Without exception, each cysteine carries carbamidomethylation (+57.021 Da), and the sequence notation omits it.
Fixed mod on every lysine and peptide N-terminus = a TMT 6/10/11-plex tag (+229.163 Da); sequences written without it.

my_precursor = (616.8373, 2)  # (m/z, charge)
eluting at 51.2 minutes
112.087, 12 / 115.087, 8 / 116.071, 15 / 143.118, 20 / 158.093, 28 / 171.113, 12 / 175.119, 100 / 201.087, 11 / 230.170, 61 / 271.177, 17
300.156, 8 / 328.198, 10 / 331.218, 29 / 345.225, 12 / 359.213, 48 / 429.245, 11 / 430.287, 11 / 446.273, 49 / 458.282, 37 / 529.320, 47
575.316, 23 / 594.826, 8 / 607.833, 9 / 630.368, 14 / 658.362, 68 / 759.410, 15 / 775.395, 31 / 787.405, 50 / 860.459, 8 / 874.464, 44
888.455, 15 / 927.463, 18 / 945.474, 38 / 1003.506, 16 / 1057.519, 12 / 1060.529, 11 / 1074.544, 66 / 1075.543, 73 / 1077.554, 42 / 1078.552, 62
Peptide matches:
1. EVAEETGIR (prob. 99%)
Modifications: only the fixed ones | Formula: C49[13C]4H90N13[15N]O19 | Theoretical neutral mass: 1231.6611 Da | Mass error: -0.9 ppm | Backbone bonds with an ion: 8 of 8 | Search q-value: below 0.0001 | Measured neutral mass: 1231.660 Da | Order not fixed by the main ion series: none
Ion assignments: 175.119 is y(1), 345.225 is y(3), 446.273 is y(4), 575.316 is y(5), 775.395 is y(7), 874.464 is y(8), 359.213 is b(1), 458.282 is b(2), 529.320 is b(3), 658.362 is b(4), 787.405 is b(5), 888.455 is b(6), 945.474 is b(7), 158.093 is y(1)-NH3, 271.177 is y(2)-NH3, 328.198 is y(3)-NH3, 429.245 is y(4)-NH3, 927.463 is b(7)-H2O, 331.218 is a(1), 430.287 is a(2), 630.368 is a(4), 759.410 is a(5), 860.459 is a(6), 607.833 is precursor-H2O²⁺, 143.118 is int VA-CO, 171.113 is int VA, 201.087 is int AE, 300.156 is int VAE, 112.087 is imm(R-NH3), 230.170 is whole tag

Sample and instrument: Sample source (organism): Drosophila melanogaster. Sample details: extract: iPOND streptavidin pull-down of EdU-labelled nascent chromatin; multiplexed conditions: EdU pulse and thymidine chase replicates. Digest: trypsin. Fragmentation = HCD.